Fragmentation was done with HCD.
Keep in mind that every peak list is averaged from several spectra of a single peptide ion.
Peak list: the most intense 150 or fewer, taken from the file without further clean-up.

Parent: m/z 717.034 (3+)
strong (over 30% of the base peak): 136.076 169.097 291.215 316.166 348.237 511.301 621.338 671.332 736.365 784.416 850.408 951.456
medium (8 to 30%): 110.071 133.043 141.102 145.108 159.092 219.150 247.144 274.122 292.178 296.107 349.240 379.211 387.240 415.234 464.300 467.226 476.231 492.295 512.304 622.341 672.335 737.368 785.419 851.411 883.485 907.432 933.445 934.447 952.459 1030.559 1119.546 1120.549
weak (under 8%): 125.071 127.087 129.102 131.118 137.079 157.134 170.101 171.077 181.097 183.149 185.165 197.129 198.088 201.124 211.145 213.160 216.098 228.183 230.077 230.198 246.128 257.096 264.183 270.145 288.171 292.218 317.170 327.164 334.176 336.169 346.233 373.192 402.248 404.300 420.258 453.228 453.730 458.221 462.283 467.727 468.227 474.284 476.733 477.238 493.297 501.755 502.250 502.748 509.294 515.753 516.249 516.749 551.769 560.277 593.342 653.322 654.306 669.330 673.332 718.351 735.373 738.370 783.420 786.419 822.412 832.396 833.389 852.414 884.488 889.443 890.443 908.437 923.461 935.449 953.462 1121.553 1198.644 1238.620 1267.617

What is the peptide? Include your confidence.
1. (itraq4)-FSLEDNTPAFVIC(cam)YGK(itraq4) (confidence 0.99)

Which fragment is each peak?
133.04 = imm. C(cam), 136.08 = imm. Y, 137.08 = imm. Y isotope, 141.10 = int PA-CO, 145.11 = whole tag, 169.10 = int PA, 170.10 = int PA isotope, 185.17 = int VI-CO, 198.09 = int NT-H2O, 201.12 = int SL, 213.16 = int VI, 216.10 = int NT, 219.15 = int FV-CO, 230.08 = int DN, 246.13 = int IC(cam)-CO, 247.14 = int FV, 264.18 = a1, 270.15 = int TPA, 274.12 = int IC(cam), 291.22 = y1, 292.18 = b1, 292.22 = y1 isotope, 316.17 = int PAF, 317.17 = int PAF isotope, 336.17 = y4^2, 348.24 = y2, 349.24 = y2 isotope, 373.19 = int VIC(cam), 379.21 = b2, 415.23 = int PAFV, 464.30 = a3, 474.28 = b3-H2O, 492.30 = b3, 493.30 = y3-H2O, 511.30 = y3, 512.30 = y3 isotope, 593.34 = a4, 621.34 = b4, 622.34 = b4 isotope, 653.32 = y4-H2O, 654.31 = y4-NH3, 671.33 = y4, 672.34 = y4 isotope, 673.33 = y4 2nd isotope, 736.37 = b5, 737.37 = b5 isotope, 738.37 = b5 2nd isotope, 784.42 = y5, 785.42 = y5 isotope, 786.42 = y5 2nd isotope, 822.41 = a6, 832.40 = b6-H2O, 833.39 = b6-NH3, 850.41 = b6, 851.41 = b6 isotope, 852.41 = b6 2nd isotope, 883.49 = y6, 884.49 = y6 isotope, 923.46 = a7, 933.45 = b7-H2O, 934.45 = b7-H2O isotope, 935.45 = b7-H2O 2nd isotope, 951.46 = b7, 952.46 = b7 isotope, 953.46 = b7 2nd isotope, 1030.56 = y7, 1119.55 = b9, 1120.55 = b9 isotope, 1121.55 = b9 2nd isotope, 1198.64 = y9

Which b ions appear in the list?
b1, b2, b3, b4, b5, b6, b7 and b9.

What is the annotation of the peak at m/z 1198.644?
m/z 1198.644: y9, the last 9 residues (PAFVICYGK), charge 1+.

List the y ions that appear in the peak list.
y1, y2, y3, y4, y5, y6, y7 and y9.